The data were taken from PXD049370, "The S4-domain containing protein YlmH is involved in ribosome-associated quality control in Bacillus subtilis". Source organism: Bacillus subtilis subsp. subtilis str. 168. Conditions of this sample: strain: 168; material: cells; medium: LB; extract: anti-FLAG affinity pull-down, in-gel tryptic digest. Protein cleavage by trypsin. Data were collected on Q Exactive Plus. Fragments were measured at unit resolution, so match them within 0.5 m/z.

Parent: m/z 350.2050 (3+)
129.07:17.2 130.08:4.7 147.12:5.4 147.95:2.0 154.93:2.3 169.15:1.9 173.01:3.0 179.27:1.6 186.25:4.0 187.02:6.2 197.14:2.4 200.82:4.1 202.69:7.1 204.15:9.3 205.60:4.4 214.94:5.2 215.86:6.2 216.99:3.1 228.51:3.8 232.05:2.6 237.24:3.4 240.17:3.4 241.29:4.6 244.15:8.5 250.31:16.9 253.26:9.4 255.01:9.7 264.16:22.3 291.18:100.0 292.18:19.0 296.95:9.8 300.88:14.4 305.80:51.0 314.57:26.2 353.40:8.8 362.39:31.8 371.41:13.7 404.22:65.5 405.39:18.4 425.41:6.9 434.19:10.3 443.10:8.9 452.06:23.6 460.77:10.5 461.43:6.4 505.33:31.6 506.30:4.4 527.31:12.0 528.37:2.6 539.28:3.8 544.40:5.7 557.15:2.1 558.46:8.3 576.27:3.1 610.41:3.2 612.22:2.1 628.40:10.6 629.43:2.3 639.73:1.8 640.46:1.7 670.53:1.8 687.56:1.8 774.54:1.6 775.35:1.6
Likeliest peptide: KKSEATLSGK [99%]
Chemical formula: C44H81N13O16 | Calculated mass: 1047.5924 Da | Bond coverage: 8 of 9 | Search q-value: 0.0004 | Source protein: DNA topoisomerase 4 subunit B (parE, Q59192)
Peak annotations: y3 (291.18); y4 (404.22); y5 (505.33); b9++ or y9-H2O++ (452.06); y4 isotope (405.39); y1-H2O or b2++ (129.07); y9++ (460.77); y5++ (253.26); y2 (204.15); b9-H2O++ or b9-NH3++ (443.10); y7++ (353.40); y5-H2O++ (244.15); b5 (544.40); y1 (147.12); y5 isotope (506.30); b2-NH3 (240.17); y6 (576.27)